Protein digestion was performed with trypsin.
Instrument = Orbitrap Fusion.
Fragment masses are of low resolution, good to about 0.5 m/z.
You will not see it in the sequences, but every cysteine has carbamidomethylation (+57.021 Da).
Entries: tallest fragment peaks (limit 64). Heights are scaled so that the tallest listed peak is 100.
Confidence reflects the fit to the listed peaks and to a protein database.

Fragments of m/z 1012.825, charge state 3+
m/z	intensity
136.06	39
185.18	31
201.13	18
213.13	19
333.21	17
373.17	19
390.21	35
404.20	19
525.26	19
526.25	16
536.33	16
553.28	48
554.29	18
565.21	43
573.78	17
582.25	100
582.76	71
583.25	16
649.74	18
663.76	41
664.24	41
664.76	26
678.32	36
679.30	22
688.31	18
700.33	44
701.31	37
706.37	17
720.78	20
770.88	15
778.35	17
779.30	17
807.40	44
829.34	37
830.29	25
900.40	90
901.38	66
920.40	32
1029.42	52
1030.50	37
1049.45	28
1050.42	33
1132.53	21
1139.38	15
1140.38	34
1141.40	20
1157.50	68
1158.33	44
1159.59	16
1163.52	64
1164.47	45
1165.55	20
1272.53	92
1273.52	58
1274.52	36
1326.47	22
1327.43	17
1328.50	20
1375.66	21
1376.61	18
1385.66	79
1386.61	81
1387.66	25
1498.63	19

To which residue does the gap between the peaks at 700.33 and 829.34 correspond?
Observed 129.01, residue mass 129.04, matched to glutamate (E).

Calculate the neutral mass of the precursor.
3035.453 Da, the result of (m/z minus 1.00728) times 3.

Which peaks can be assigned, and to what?
333.21 y3; 390.21 y4; 553.28 y5; 700.33 y6; 829.34 y7; 900.40 y8; 1029.42 y9; 1157.50 y10; 1272.53 y11; 1385.66 y12; 1498.63 y13; 213.13 b2; 1132.53 b10; 1375.66 b12; 688.31 b12^2; 373.17 y4-17; 185.18 a2; 136.06 imm(Y); 554.29 y5+i; 830.29 y7+i; 901.38 y8+i; 1030.50 y9+i; 1158.33 y10+i; 1273.52 y11+i; 1376.61 b12+i; 1386.61 y12+i

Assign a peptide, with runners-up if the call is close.
LVPSENHIEIENYIIDQEAEFYGASR, high, 99%

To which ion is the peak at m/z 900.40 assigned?
The peak at m/z 900.40 is assigned to y8, which represents the last 8 residues (AEFYGASR), charge 1+.

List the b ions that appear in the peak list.
b2, b10 and b12.

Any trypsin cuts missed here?
Zero.